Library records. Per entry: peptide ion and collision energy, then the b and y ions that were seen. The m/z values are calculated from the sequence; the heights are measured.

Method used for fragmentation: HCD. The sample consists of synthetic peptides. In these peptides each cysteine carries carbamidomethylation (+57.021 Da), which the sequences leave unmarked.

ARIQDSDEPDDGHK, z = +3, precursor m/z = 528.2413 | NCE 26
147.113 2 y1
228.146 6 b2
228.614 2 y4(2+)
235.148 1 b4(2+)
284.172 1 y2
292.661 5 b5(2+)
334.654 69 y6(2+)
336.177 4 b6(2+)
341.193 5 y3
341.230 3 b3
393.691 12 b7(2+)
399.175 3 y7(2+)
456.220 7 y4
456.688 3 y8(2+)
458.212 9 b8(2+)
469.288 17 b4
500.204 6 y9(2+)
557.718 1 y10(2+)
571.247 12 y5
584.315 22 b5
650.276 7 b12(2+)
668.300 100 y6
671.347 15 b6
718.805 2 b13(2+)
786.374 62 b7
797.342 8 y7
912.369 8 y8
915.417 41 b8
999.401 1 y9
1114.428 1 y10
1127.496 1 b10

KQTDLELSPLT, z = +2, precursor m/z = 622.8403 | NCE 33
120.066 28 y1
233.150 15 y2
257.161 5 b2
330.202 100 y3
358.208 3 b3
414.727 6 b7(2+)
417.234 19 y4
458.243 13 b8(2+)
473.235 10 b4
506.769 15 b9(2+)
563.311 1 b10(2+)
586.320 19 b5
715.362 38 b6
828.446 25 b7
887.472 5 y8
915.478 67 b8
1012.531 1 b9
1125.615 5 b10

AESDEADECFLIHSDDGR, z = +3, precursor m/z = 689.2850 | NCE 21
175.119 2 y1
201.087 44 b2
232.140 6 y2
288.119 6 b3
343.646 1 y6(2+)
347.167 2 y3
400.188 1 y7(2+)
403.146 6 b4
456.730 3 y8(2+)
532.189 7 b5
549.226 3 y5
603.226 4 b6
610.280 8 y10(2+)
674.801 9 y11(2+)
686.285 5 y6
718.253 1 b7
732.315 24 y12(2+)
767.833 35 y13(2+)
799.369 2 y7
832.354 18 y14(2+)
889.868 17 y15(2+)
917.857 1 b16(2+)
933.384 100 y16(2+)
997.905 1 y17(2+)